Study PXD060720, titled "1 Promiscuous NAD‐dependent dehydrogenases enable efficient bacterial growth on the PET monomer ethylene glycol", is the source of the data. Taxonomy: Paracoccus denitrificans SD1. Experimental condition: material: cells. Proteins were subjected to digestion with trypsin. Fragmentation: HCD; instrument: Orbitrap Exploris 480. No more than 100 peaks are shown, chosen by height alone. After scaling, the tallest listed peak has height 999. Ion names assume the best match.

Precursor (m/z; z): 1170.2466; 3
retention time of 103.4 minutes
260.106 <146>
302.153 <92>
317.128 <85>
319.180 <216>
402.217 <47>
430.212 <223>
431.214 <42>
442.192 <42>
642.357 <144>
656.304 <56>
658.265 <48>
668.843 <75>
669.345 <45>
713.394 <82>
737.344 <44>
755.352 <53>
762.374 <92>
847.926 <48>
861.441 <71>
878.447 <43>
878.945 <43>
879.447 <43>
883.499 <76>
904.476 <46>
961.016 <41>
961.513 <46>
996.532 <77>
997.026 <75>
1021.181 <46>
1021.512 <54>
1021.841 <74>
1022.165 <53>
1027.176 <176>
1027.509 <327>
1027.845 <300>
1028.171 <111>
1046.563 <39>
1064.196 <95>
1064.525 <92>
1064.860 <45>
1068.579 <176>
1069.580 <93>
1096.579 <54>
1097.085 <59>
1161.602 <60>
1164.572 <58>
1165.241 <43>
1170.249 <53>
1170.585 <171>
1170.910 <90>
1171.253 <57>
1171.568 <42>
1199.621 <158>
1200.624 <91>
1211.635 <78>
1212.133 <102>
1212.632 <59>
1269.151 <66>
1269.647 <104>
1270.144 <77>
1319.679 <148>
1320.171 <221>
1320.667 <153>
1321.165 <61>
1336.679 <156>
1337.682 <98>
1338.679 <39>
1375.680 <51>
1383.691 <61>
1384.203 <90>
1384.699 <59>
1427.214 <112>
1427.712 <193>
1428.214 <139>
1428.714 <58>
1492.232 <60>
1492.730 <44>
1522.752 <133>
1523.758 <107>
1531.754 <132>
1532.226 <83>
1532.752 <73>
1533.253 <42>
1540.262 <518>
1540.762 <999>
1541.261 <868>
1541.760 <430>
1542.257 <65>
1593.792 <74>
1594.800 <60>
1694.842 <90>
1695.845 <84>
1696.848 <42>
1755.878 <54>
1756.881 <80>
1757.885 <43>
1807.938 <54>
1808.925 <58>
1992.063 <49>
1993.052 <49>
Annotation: 260.106: internal MQ | 302.153: b3 | 317.128: internal GMQ | 402.217: a4 | 430.212: b4 | 431.214: internal TETV | 442.192: internal QPES | 642.357: y6 | 656.304: b6 | 658.265: internal PESQTD | 668.843: y13^2+ | 669.345: y13^2+ isotope | 713.394: y7 | 847.926: y16^2+ | 883.499: y9 | 904.476: y17^2+ | 961.016: y18^2+ | 961.513: y18^2+ isotope | 996.532: y19^2+ | 997.026: y19^2+ isotope | 1068.579: y11 | 1069.580: y11 isotope | 1096.579: y21^2+ | 1097.085: y21^2+ isotope | 1164.572: precursor-NH3^3+ | 1170.249: precursor^3+ | 1170.585: precursor^3+ isotope | 1170.910: precursor^3+ 2nd isotope | 1171.253: precursor^3+ 3rd isotope | 1199.621: y12 | 1200.624: y12 isotope | 1211.635: y23^2+ | 1212.133: y23^2+ isotope | 1212.632: y23^2+ 2nd isotope | 1269.151: y24^2+ | 1269.647: y24^2+ isotope | 1270.144: y24^2+ 2nd isotope | 1319.679: y25^2+ | 1320.171: y25^2+ isotope | 1320.667: y25^2+ 2nd isotope | 1321.165: y25^2+ 3rd isotope | 1336.679: y13 | 1337.682: y13 isotope | 1338.679: y13 2nd isotope | 1383.691: y26^2+ | 1384.203: y26^2+ isotope | 1384.699: y26^2+ 2nd isotope | 1427.214: y27^2+ | 1427.712: y27^2+ isotope | 1428.214: y27^2+ 2nd isotope | 1428.714: y27^2+ 3rd isotope | 1522.752: y14 | 1523.758: y14 isotope | 1531.754: y29-NH3^2+ | 1532.226: b29^2+ | 1540.262: y29^2+ | 1540.762: y29^2+ isotope | 1541.261: y29^2+ 2nd isotope | 1541.760: y29^2+ 3rd isotope | 1593.792: y15 | 1594.800: y15 isotope | 1694.842: y16 | 1695.845: y16 isotope | 1696.848: y16 2nd isotope | 1807.938: y17 | 1992.063: y19 | 1993.052: y19 isotope
Leading candidate: LGMQPESQTDTETVALLTAWHMGQGLAPVEAAR [confident]
Mods: none | Chemical formula: C151H242N42O50S2 | Calculated monoisotopic mass: 3507.7126 Da | Intensity explained: 76% | Bonds covered: 21 of 32 | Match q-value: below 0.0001 | From protein: Glutamine--fructose-6-phosphate aminotransferase [isomerizing] (glmS, A1AZN7) | Protein's organism: Paracoccus denitrificans